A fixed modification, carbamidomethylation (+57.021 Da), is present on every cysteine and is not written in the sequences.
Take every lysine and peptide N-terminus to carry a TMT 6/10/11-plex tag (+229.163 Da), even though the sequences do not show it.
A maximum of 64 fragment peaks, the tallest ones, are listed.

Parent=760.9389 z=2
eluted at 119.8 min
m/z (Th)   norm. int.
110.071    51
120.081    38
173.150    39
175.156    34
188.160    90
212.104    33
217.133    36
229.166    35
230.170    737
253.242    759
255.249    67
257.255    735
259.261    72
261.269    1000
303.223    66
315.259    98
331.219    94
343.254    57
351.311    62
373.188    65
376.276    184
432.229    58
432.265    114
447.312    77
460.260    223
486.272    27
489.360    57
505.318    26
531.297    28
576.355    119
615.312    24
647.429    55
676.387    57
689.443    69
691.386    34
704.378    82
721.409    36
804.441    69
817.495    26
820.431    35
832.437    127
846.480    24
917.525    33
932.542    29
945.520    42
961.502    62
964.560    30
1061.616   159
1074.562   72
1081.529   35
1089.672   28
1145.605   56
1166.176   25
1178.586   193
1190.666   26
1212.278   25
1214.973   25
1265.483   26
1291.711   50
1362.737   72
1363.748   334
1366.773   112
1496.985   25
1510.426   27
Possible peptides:
* TEPFQLEAK, probability 0.99
PTMs: only the fixed ones; Share of listed intensity explained: 36%; Bonds covered: 8 of 8; Protein: Heat shock 70kDa protein 4 (MGAL_10B001456, A0A8B6HQH7); Protein's organism: Mytilus galloprovincialis; Neutral mass: 1519.863 Da
What each peak is: 376.276 is y1+, 447.312 is y2+, 576.355 is y3+, 689.443 is y4+, 817.495 is y5+, 964.560 is y6+, 1061.616 is y7+, 1190.666 is y8+, 331.219 is b1+, 460.260 is b2+, 704.378 is b4+, 832.437 is b5+, 945.520 is b6+, 1074.562 is b7+, 1145.605 is b8+, 303.223 is a1+, 432.265 is a2+, 676.387 is a4+, 804.441 is a5+, 917.525 is a6+, 373.188 is PFQ internal, 486.272 is PFQL internal, 615.312 is PFQLE internal, 120.081 is immonium F, 230.170 is tag ion

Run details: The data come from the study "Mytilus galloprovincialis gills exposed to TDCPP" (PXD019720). Material from Mytilus galloprovincialis was analysed. Experimental condition: run type: fraction series; material: gills; mixed conditions: control, solvent control (acetone) and TDCPP 10 µg/L at 7 and 28 days; extract: high pH reversed-phase peptide fraction; fraction: fraction 4. Digestion enzyme: trypsin. The peptides were measured on LTQ Orbitrap Elite.